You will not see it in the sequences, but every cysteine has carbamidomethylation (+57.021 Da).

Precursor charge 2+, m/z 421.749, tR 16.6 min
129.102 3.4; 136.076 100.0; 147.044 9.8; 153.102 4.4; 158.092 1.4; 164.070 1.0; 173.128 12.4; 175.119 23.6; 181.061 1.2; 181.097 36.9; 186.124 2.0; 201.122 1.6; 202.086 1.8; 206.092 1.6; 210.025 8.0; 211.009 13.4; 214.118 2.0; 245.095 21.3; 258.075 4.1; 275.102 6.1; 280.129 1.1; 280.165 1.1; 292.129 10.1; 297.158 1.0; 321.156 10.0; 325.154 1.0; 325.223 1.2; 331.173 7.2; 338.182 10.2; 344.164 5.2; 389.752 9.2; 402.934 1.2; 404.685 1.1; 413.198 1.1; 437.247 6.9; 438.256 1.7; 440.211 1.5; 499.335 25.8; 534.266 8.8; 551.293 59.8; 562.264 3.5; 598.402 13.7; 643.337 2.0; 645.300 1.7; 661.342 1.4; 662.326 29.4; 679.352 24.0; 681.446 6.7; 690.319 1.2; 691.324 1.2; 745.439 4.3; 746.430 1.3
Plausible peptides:
1. PM(+15.99)VPVKR: high, 95%
Elemental formula: C37H67N11O9S | Calculated mass: 841.4844 Da | Matched intensity: 28% | Backbone bonds with an ion: 4 of 6 | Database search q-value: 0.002 | From protein: Cytotoxin 1 (P01467) | Position in protein: 30-36 | Cleavage: one end was not made by the enzyme | Stretches of unproven order: P4-K6
Fragment assignments:
129.102 3.4 [n/a]; 136.076 100.0 [n/a]; 147.044 9.8 [n/a]; 153.102 4.4 [n/a]; 158.092 1.4 [y1-17]; 164.070 1.0 [n/a]; 173.128 12.4 [n/a]; 175.119 23.6 [y1]; 181.061 1.2 [n/a]; 181.097 36.9 [b2-64]; 186.124 2.0 [n/a]; 201.122 1.6 [n/a]; 202.086 1.8 [n/a]; 206.092 1.6 [n/a]; 210.025 8.0 [n/a]; 211.009 13.4 [n/a]; 214.118 2.0 [n/a]; 245.095 21.3 [b2]; 258.075 4.1 [n/a]; 275.102 6.1 [n/a]; 280.129 1.1 [n/a]; 280.165 1.1 [b3-64]; 292.129 10.1 [n/a]; 297.158 1.0 [n/a]; 321.156 10.0 [n/a]; 325.154 1.0 [n/a]; 325.223 1.2 [n/a]; 331.173 7.2 [n/a]; 338.182 10.2 [n/a]; 344.164 5.2 [b3]; 389.752 9.2 [precursor-64^2]; 402.934 1.2 [n/a]; 404.685 1.1 [n/a]; 413.198 1.1 [n/a]; 437.247 6.9 [n/a]; 438.256 1.7 [n/a]; 440.211 1.5 [n/a]; 499.335 25.8 [y4]; 534.266 8.8 [n/a]; 551.293 59.8 [n/a]; 562.264 3.5 [n/a]; 598.402 13.7 [y5]; 643.337 2.0 [n/a]; 645.300 1.7 [n/a]; 661.342 1.4 [n/a]; 662.326 29.4 [n/a]; 679.352 24.0 [n/a]; 681.446 6.7 [n/a]; 690.319 1.2 [n/a]; 691.324 1.2 [n/a]; 745.439 4.3 [y6]; 746.430 1.3 [n/a]

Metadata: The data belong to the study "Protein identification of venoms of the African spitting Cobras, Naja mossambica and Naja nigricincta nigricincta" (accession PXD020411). Species in the dataset: Naja mossambica and Naja nigricincta nigricincta. Proteomic identification of the crude venoms of two southern African spitting cobras, Naja mossambica and Naja nigricincta nigricincta. Venoms were analysed after silver-stained or unstained SDS-PAGE with in-gel digestion, after acetonitrile precipitation with in-solution digestion, or without digestion; unstained gel samples were re-run with precursor exclusion lists to increase identifications. Conditions of this sample: material: venom; extract: unstained SDS-PAGE, in-gel trypsin digestion; method: DDA re-run with precursor exclusion list. The enzyme used for digestion was trypsin.